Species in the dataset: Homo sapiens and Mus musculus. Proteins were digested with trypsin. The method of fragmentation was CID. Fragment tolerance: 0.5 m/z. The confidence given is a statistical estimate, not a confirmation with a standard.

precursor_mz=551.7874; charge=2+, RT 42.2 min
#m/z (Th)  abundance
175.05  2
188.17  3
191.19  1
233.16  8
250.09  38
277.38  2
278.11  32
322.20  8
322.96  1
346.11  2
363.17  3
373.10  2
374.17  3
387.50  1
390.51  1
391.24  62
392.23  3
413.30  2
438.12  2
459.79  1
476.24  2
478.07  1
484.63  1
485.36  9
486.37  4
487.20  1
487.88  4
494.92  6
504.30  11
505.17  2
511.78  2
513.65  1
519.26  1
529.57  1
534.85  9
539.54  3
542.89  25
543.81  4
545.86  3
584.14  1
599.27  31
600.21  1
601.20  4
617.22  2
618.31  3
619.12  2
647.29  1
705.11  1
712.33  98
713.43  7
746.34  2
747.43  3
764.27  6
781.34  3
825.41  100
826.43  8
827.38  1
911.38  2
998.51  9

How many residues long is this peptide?
Length: 8 residues.

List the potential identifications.
NYILNYFR (near certain)

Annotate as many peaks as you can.
250.09 (a2), 278.11 (b2), 322.20 (y2), 363.17 (a3), 374.17 (b3-NH3), 391.24 (b3), 392.23 (b3 isotope), 485.36 (y3), 494.92 (y7^2+), 504.30 (b4), 505.17 (b4 isotope), 542.89 (precursor-H2O^2+), 599.27 (y4), 601.20 (b5-NH3), 618.31 (b5), 712.33 (y5), 713.43 (y5 isotope), 764.27 (b6-NH3), 781.34 (b6), 825.41 (y6), 826.43 (y6 isotope), 911.38 (b7-NH3)

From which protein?
Cytosolic phospholipase A2 gamma (Pla2g4c, Q64GA5, Mus musculus), residues 252 to 259.

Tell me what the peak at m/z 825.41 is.
That peak, m/z 825.41, is y6: the last 6 residues (ILNYFR), charge 1+.

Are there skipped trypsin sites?
Missed cleavages: none.